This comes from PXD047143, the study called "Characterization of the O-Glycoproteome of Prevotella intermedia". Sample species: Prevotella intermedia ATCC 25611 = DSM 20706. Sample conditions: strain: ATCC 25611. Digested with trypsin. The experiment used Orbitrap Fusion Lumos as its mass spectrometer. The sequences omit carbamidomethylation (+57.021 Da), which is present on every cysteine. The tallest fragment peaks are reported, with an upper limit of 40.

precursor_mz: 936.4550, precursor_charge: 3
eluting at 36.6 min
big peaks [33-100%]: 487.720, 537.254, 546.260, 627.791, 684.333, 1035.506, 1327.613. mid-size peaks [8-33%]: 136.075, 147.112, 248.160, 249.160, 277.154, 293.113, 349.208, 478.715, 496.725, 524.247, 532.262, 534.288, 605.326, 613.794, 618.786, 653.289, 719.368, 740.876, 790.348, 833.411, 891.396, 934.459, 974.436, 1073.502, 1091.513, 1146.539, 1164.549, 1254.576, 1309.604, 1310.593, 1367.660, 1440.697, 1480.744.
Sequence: TADHEVHTTVYLIYETTNNAGQTTK, probability 99%
Elemental formula: C121H187N33O44
Intensity explained: 93%
Cleavages seen: 18 of 24
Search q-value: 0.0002
Observed mass: 2806.343 Da
Peptide ends: one end was not made by the enzyme
Order not fixed by the main ion series: T1-V6, G21-Q22
Peak identities: 136.075 imm. Y; 147.112 y1+; 248.160 y2+; 249.160 int(YL-CO); 277.154 int(YL); 293.113 int(YE); 349.208 y3+; 487.720 b9-H2O++; 496.725 b9++; 534.288 y5+; 537.254 b10-H2O++; 546.260 b10++; 605.326 y6+; 618.786 b11-H2O++; 627.791 b11++; 653.289 b6+; 684.333 b12++; 719.368 y7+; 740.876 b13++; 790.348 b7+; 833.411 y8+; 891.396 b8+; 934.459 y9+; 974.436 b9-H2O+; 1035.506 y10+; 1073.502 b10-H2O+; 1091.513 b10+; 1146.539 y11-H2O+; 1164.549 y11+; 1254.576 b11+; 1309.604 y12-H2O+; 1310.593 y12-NH3+; 1327.613 y12+; 1367.660 b12+; 1440.697 y13+; 1480.744 b13+